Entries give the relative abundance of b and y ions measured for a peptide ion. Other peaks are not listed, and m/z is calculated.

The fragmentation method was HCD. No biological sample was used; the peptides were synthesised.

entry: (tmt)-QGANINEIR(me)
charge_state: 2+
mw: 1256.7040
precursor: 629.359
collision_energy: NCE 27
mz: [189.135,302.219,358.229,415.250,431.261,486.287,545.304,600.330,658.388,713.414,772.431,827.457,843.468,900.490,956.500,1069.584]
intensity: [41,100,30,5,2,6,2,14,2,10,4,5,3,17,54,14]
annotation: ["y1","y2","b1","b2","y3","b3","y4","b4","y5","b5","y6","b6","y7","y8","b7","b8"]

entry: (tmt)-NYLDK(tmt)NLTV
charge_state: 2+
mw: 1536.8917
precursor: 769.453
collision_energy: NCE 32
mz: [219.134,344.213,507.276,546.826,603.848,620.361,660.390,710.914,735.387,803.519,918.546,1031.630,1194.693]
intensity: [3,30,20,18,65,18,100,86,79,66,13,13,13]
annotation: ["y2","b1","b2","b5++","b6++","b3","b7++","b8++","b4","y5","y6","y7","y8"]

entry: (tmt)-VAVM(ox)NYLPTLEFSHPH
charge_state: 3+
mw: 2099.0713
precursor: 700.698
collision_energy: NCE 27
mz: [156.077,253.130,329.239,390.188,400.276,433.711,477.220,484.235,499.344,532.762,589.304,624.289,646.380,753.331,760.422,866.416,923.486,924.482,967.463,1036.570,1064.516,1177.600]
intensity: [4,13,1,4,3,1,5,2,20,65,8,8,24,10,60,8,38,16,6,27,100,7]
annotation: ["y1","y2","b1","y3","b2","y7++","y4","y8++","b3","y9++","y10++","y5","b4","y6","b5","y7","b6","b14++","y8","b7","y9","y10"]

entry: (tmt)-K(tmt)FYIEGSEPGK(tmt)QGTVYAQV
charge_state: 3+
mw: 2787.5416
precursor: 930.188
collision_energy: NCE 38
mz: [118.086,246.145,294.218,317.182,367.752,449.284,505.826,570.347,587.428,598.858,642.374,706.895,734.497,755.421,897.560,962.561,1010.644,1026.590,1055.101,1105.625,1139.687,1155.159,1196.708,1222.699,1236.691,1272.209,1283.740,1376.774,1412.783]
intensity: [9,21,17,6,31,100,51,79,46,57,73,82,20,14,48,16,19,13,14,24,22,14,9,7,8,3,12,9,28]
annotation: ["y1","y2","b1++","y3","b2++","b3++","b4++","b5++","b1","b6++","b7++","b8++","b2","b9++","b3","b11++","b4","b12++","b13++","b14++","b5","b15++","b6","y9","b16++","b17++","b7","y11","b8"]

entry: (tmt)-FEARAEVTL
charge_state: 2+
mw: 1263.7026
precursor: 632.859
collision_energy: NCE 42
mz: [132.102,233.150,332.218,367.213,377.239,380.222,402.732,467.253,506.281,516.787,567.311,577.318,688.399,733.419,759.436,888.479,933.499]
intensity: [25,63,3,63,55,14,11,100,91,18,16,90,18,3,68,32,15]
annotation: ["y1","y2","y3","b4++","b1","y7++","b5++","b6++","b2","b7++","b8++","b3","y6","b4","y7","y8","b6"]

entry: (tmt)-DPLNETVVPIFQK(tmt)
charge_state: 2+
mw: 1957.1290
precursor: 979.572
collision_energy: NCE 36
mz: [345.197,376.276,442.250,504.334,555.334,651.403,798.419,861.540,899.467,960.608,998.536,1059.676,1097.604,1160.724]
intensity: [72,21,7,12,6,26,18,100,23,22,29,7,26,6]
annotation: ["b1","y1","b2","y2","b3","y3","b5","y5","b6","y6","b7","y7","b8","y8"]